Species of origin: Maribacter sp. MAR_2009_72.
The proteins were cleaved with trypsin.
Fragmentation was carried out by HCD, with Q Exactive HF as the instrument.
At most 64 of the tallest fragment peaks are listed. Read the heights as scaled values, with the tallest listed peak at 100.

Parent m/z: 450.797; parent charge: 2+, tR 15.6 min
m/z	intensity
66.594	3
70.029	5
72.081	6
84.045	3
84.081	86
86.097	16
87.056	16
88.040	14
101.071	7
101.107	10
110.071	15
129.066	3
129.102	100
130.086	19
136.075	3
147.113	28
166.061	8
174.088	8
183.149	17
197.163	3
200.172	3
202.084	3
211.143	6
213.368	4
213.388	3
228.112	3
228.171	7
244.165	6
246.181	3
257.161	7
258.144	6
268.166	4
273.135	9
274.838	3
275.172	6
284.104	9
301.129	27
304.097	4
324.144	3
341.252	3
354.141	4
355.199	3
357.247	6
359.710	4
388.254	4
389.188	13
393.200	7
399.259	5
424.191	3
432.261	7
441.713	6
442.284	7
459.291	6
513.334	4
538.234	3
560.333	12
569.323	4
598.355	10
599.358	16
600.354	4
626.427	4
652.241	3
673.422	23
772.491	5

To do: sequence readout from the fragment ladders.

From precursor m/z 450.797 and charge 2+, the neutral mass comes to 899.579 Da.

y ions in order from the C-terminus, measured from water plus a proton (19.018):
y1 147.113: +128.095 = K
y2 275.172: +128.059 = Q
y3 388.254: +113.082 = L/I
y4 459.291: +71.037 = A
y5 560.333: +101.042 = T
y6 673.422: +113.089 = L/I
y7 772.491: +99.069 = V
Whole peptide (MH+) minus the last y ion: 128.10 = K

The b-ion series, read from the N-terminus, with a start of 1.007 (one proton):
b2 228.171: +227.164 = maybe K + V; order not shown
b3 341.252: +113.081 = L/I
b5 513.334: +172.082 = maybe A + T; order not shown
b6 626.427: +113.093 = L/I
Spacing between the final b ion and MH+ minus water: 256.15 = maybe K + Q; order not shown

The spectrum is assigned to KVITALQK, calculated mass 899.580 Da. Note that the steps do not separate L from I.

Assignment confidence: confident, 99%
Identified fragments: y(1)-H2O = 129.102, K-NH3 immonium = 84.081, y(1) = 147.113, y(6) = 673.422, y(1)-NH3 = 130.086, L/I immonium = 86.097, y(5) = 560.333, a(1) = 101.107, precursor-NH3(2+) = 442.284, y(2)-H2O = 257.161, b(2) = 228.171, Q immonium = 101.071, y(4) = 459.291, V immonium = 72.081, b(2)-NH3 = 211.143, y(2) = 275.172, y(2)-NH3 = 258.144, internal ITAL = 399.259, y(7) = 772.491, b(6) = 626.427, y(3) = 388.254, b(5) = 513.334, Q-NH3 immonium = 84.045, b(3) = 341.252, a(2) = 200.172